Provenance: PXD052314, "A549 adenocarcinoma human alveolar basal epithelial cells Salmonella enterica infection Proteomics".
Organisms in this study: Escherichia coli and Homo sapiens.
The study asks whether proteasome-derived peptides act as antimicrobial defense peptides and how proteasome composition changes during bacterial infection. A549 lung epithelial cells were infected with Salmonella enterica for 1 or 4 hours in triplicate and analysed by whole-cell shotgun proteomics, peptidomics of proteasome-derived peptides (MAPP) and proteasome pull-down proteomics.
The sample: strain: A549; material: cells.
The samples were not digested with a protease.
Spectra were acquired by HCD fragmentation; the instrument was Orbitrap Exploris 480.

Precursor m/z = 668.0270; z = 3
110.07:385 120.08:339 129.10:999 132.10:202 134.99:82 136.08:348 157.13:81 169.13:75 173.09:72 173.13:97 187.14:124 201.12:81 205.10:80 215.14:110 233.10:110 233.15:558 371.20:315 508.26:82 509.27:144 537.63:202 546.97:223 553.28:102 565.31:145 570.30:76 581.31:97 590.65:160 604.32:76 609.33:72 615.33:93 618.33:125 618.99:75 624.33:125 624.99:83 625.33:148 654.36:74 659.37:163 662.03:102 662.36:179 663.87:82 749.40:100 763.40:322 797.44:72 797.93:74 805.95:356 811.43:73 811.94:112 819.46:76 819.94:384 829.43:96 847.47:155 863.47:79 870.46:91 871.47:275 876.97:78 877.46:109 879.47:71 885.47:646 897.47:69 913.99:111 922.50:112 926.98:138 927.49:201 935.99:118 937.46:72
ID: RVDHSQNQKRLYIMTL [strong, 90%]
Molecular formula: C86H144N28O25S
Theoretical neutral mass: 2001.0578 Da
Mass error: +0.7 ppm
Matched intensity: 45%
Cleavages seen: 7 of 15
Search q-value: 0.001
Residues the ladder does not order: R1-D3, S5-R10, L11-Y12
Peak identities: 885.47 -> b14++; 233.15 -> y2; 110.07 -> imm. H; 819.94 -> b13++; 136.08 -> imm. Y; 120.08 -> b2-NH3++; 763.40 -> b12++; 371.20 -> b3; 132.10 -> y1; 927.49 -> b15-H2O++ isotope; 662.36 -> parent-NH3+++; 625.33 -> b10++; 926.98 -> b15-H2O++; 935.99 -> b15++; 811.94 -> b13-NH3++ isotope; 215.14 -> y2-H2O; 233.10 -> internal MT; 508.26 -> b4; 205.10 -> internal MT-CO; 811.43 -> b13-NH3++